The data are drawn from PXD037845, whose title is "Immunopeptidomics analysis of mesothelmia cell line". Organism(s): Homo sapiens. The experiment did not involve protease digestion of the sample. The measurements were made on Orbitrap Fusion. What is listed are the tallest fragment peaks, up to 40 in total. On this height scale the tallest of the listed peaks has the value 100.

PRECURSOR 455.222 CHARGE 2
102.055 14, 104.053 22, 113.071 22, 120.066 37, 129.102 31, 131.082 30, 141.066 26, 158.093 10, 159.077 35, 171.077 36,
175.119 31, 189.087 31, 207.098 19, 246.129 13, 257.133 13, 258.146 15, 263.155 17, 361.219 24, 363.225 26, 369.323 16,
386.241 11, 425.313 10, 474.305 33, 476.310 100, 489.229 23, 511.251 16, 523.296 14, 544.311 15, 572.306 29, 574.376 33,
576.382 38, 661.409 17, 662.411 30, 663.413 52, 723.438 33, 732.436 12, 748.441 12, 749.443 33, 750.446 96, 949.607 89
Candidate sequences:
1. GEKSGLMST - 0.90
Elemental formula: C36H64N10O15S
Monoisotopic mass: 908.4273 Da
Intensity explained: 17%
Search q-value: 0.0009
Protein: U4/U6 small nuclear ribonucleoprotein Prp31 (PRPF31, Q8WWY3)
Residues the ladder does not order: G1-L6
Matched peaks: 120.066 (y1+) | 159.077 (a2+) | 189.087 (y2-H2O+) | 572.306 (b6+) | 104.053 (imm. M) | 207.098 (y2+) | 544.311 (a6+) | 102.055 (y1-H2O+)